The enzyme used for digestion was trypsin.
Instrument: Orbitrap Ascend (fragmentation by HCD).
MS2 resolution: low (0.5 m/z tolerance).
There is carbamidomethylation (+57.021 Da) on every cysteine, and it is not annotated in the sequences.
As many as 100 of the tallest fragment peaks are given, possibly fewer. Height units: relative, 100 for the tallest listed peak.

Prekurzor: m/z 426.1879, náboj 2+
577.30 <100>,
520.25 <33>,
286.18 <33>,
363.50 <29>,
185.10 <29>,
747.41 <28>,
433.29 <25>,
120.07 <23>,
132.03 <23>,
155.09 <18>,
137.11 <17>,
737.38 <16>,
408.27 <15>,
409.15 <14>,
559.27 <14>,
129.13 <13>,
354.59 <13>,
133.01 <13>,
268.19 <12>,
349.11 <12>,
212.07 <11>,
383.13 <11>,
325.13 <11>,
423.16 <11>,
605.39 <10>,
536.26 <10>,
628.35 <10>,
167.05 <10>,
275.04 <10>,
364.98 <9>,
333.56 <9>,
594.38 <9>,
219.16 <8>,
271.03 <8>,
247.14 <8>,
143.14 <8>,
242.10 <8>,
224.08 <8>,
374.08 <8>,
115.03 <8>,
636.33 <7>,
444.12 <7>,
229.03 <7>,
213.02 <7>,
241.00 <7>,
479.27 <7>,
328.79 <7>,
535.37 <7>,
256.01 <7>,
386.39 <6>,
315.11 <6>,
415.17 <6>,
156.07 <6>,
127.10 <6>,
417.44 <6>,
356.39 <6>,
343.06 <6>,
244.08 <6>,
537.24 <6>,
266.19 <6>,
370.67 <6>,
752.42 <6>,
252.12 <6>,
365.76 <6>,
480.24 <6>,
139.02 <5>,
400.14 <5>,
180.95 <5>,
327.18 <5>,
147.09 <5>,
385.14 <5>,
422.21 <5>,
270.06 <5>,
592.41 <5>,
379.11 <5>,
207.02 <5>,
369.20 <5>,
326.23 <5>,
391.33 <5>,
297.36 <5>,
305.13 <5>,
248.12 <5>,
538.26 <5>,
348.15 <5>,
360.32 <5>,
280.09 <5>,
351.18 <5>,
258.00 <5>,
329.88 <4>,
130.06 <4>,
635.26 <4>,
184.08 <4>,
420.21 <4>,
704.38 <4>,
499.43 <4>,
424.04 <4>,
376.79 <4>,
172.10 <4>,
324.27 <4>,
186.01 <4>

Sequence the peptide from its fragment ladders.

With a charge of 2+, the precursor at m/z 426.1879 amounts to 850.361 Da as a neutral molecule.

Start at 19.018 (water plus a proton) and follow the y series from the C-terminus:
y? 185.10: +166.08 = a gap (residues unknown)
y? 286.18: +101.08 = T
y? 433.29: +147.11 = F
y? 520.25: +86.96 = S
y? 577.30: +57.05 = G
y? 737.38: +160.08 = C(+57.02)
Interval from the last y ion to the full peptide (MH+): 113.99 = N

Partial sequence: NCGSFT<gap 166.08>.

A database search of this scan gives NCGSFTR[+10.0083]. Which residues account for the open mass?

166.08: R[+10.0083], 166.109 by calculation
Peptide mass: 850.363 Da (calculated).

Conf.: 0.99
Fragment ions: 120.07 Imm-F, 167.05 y1-H2O, 185.10 y1, 247.14 a2, 258.00 b2-NH3, 268.19 y2-H2O, 275.04 b2, 286.18 y2, 315.11 b3-NH3, 433.29 y3, 520.25 y4, 559.27 y5-H2O, 577.30 y5, 737.38 y6